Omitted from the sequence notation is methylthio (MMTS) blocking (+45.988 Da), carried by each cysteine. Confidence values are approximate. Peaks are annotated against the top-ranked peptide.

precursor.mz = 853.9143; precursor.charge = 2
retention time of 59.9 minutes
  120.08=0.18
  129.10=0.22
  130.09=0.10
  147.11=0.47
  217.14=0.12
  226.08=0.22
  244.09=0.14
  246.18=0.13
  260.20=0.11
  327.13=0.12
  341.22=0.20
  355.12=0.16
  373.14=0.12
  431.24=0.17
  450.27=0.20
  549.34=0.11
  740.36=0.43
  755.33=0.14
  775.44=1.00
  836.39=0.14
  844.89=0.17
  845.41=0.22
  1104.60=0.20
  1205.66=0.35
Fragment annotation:
immonium F 120.08
y1-H2O 129.10
y1-NH3 130.09
y1 147.11
b2-H2O 226.08
b2 244.09
y2 246.18
b3-H2O 355.12
b3 373.14
y4 450.27
y5 549.34
y7 775.44
precursor-NH3 2+ 845.41
y10 1104.60
y11 1205.66
Interpretation: ENEETNSKPEVGFVK
Match probability: 0.99
Other candidates: n/a
Mods: none
Monoisotopic mass: 1705.8159 Da
Bond coverage: 9 of 14
Organism: Saccharomyces cerevisiae
Neutral mass: 1705.814 Da
Stretches of unproven order: E1-N2, N6-K8, P9-E10, G12-F13

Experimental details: Sample: Saccharomyces cerevisiae. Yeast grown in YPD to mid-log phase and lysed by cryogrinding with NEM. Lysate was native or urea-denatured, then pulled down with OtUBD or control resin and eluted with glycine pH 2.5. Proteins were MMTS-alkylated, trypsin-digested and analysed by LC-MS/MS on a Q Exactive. Sample conditions: material: whole cell lysate, affinity pulldown eluate; medium: YPD; time: mid-exponential phase. The peptides come from proteins digested with trypsin. For these measurements the instrument was Q Exactive.